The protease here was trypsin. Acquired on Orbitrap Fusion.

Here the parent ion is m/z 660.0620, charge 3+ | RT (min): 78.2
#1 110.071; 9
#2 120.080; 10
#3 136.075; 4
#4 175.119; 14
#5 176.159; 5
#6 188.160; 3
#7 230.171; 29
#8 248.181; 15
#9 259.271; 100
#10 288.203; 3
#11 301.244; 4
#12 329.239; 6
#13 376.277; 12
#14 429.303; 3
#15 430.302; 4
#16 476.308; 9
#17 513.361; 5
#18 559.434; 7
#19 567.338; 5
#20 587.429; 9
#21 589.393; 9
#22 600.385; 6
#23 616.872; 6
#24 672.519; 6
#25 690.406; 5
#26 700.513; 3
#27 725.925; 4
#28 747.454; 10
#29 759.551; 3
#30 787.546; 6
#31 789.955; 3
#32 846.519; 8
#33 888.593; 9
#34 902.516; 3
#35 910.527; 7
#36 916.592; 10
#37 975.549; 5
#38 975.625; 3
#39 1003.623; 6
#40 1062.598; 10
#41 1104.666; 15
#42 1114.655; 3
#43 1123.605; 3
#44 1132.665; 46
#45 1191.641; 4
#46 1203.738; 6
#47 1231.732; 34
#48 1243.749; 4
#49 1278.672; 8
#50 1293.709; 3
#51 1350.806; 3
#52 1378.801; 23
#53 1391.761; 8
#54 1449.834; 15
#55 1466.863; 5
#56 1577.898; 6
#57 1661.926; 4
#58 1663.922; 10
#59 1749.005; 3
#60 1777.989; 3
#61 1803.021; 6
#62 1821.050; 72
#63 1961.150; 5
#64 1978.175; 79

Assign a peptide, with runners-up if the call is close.
1. (+229.16)-K(+229.16)LSESEVFAQLIR: 99%

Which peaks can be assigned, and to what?
120.080: imm. F | 175.119: y1 | 230.171: tag ion | 288.203: y2 | 559.434: a1 | 587.429: b1 | 600.385: y5 | 672.519: a2 | 700.513: b2 | 747.454: y6 | 759.551: a3 | 787.546: b3 | 846.519: y7 | 888.593: a4 | 916.592: b4 | 975.625: a5 | 1003.623: b5 | 1062.598: y9 | 1104.666: a6 | 1114.655: b6-H2O | 1132.665: b6 | 1191.641: y10 | 1203.738: a7 | 1231.732: b7 | 1278.672: y11 | 1350.806: a8 | 1378.801: b8 | 1391.761: y12 | 1449.834: b9 | 1577.898: b10 | 1978.175: p